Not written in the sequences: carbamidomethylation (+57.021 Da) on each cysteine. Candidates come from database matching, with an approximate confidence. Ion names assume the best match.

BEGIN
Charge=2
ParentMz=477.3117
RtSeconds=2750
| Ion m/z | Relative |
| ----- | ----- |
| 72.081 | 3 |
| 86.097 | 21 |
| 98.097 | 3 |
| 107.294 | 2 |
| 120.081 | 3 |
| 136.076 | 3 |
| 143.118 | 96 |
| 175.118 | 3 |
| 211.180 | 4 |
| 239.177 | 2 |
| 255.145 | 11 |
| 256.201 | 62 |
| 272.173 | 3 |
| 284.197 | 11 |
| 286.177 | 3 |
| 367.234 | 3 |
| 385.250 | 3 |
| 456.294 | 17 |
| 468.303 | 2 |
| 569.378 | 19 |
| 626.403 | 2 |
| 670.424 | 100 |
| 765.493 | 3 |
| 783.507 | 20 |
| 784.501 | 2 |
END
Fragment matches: 175.12 y1 +R | 456.29 y4 +PIA | 569.38 y5 +L | 670.42 y6 +T | 783.51 y7 +L | 284.20 b3 +GLL | 385.25 b4 +T | 765.49 y7-H2O | 367.23 b4-H2O | 143.12 a2 | 256.20 a3 | 468.30 precursor-H2O²⁺ | 86.10 L/I immonium
Interpretation: GLLTLPIAR 0.99
Formula: C44H80N12O11
Monoisotopic mass: 952.6070 Da
Precursor mass error: +2.0 ppm
Bonds covered: 5 of 8
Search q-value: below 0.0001
Measured neutral mass: 952.609 Da

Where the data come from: Sample: Amycolatopsis mediterranei S699. Sample details: material: cells. The protease used was trypsin. Source instrument: Q Exactive.